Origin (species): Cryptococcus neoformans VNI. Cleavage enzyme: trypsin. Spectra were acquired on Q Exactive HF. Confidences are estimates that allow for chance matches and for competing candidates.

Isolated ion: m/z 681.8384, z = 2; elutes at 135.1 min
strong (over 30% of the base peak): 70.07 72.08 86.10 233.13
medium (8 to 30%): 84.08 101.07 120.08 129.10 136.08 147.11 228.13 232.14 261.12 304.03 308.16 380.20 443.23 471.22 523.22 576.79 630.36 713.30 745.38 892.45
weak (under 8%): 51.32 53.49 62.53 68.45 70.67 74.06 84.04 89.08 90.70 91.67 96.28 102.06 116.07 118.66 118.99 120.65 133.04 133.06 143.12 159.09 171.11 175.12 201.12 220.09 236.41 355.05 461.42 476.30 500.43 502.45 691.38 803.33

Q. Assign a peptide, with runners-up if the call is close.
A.
1) [-17.0265]-QVPYFDADVLGR: firm

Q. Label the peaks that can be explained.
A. y_1 = 175.12, y_2 = 232.14, y_6 = 630.36, y_7 = 745.38, y_8 = 892.45, y_10²⁺ = 576.79, b_3 = 308.16, b_4 = 471.22, a_1 = 84.04, a_4 = 443.23, int. LG-CO = 143.12, int. LG = 171.11, int. PY-CO = 233.13, int. PY = 261.12, int. PYFD = 523.22, immonium P = 70.07, immonium V = 72.08, immonium L/I = 86.10, immonium Q = 101.07, immonium F = 120.08, immonium Y = 136.08